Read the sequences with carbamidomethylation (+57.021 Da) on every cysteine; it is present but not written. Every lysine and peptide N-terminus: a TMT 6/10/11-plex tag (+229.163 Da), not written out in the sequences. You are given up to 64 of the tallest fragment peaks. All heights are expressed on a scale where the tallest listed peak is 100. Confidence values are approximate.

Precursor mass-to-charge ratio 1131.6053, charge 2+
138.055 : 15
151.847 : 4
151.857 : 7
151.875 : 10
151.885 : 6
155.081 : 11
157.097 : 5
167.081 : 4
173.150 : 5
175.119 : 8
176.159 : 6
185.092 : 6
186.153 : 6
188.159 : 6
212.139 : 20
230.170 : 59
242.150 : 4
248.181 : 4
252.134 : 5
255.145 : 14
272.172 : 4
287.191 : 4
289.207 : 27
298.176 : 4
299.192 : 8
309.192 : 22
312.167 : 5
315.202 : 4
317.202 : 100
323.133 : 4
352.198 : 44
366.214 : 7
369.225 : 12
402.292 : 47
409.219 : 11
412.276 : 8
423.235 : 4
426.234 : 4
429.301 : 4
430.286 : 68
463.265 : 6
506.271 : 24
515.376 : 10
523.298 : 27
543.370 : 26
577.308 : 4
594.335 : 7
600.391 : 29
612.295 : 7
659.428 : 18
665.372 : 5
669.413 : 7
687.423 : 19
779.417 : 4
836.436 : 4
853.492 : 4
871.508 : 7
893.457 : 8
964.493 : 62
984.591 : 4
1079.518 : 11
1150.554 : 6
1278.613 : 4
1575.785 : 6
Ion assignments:
175.119 y1
272.172 y2
369.225 y3
523.298 y5
594.335 y6
665.372 y7
779.417 y9
836.436 y10
893.457 y11
964.493 y12
1079.518 y13
1150.554 y14
1278.613 y15
1575.785 y18
317.202 b1
430.286 b2
543.370 b3
600.391 b4
687.423 b5
871.508 b7
984.591 b8
255.145 y2-NH3
352.198 y3-NH3
409.219 y4-NH3
506.271 y5-NH3
577.308 y6-NH3
412.276 b2-H2O
669.413 b5-H2O
853.492 b7-H2O
289.207 a1
402.292 a2
515.376 a3
659.428 a5
155.081 int(PG)
157.097 int(SP-CO)
167.081 int(SP-H2O)
185.092 int(SP)
242.150 int(LQ)
252.134 int(PGP)
298.176 int(PSL)
426.234 int(PSLQ)
612.295 int(PSLQAD)
230.170 intact tag
Likeliest peptide: SIIGSPSLQADAGGGGAAPGPPR [secure]
Modified residues: only the fixed ones
Formula: C94[13C]4H161N28[15N]O32
Error: -0.3 ppm
Explained intensity: 83%
Cleavages seen: 19 of 22
Observed mass: 2261.196 Da
Residues whose order the peaks leave open: P6-S7, P19-G20

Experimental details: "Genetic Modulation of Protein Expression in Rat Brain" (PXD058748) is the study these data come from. The analysed material came from Rattus norvegicus. Brain proteomes of two parental rat strains and 29 HXB/BXH recombinant inbred strains were profiled by TMT-based proteomics to map genetic regulation of protein expression. Runs are fractions of pooled TMT-labelled samples, so individual strains are mixed within each run. Sample details: material: whole brain. The digest was prepared with trypsin. Instrument = Orbitrap Fusion; fragmentation = HCD.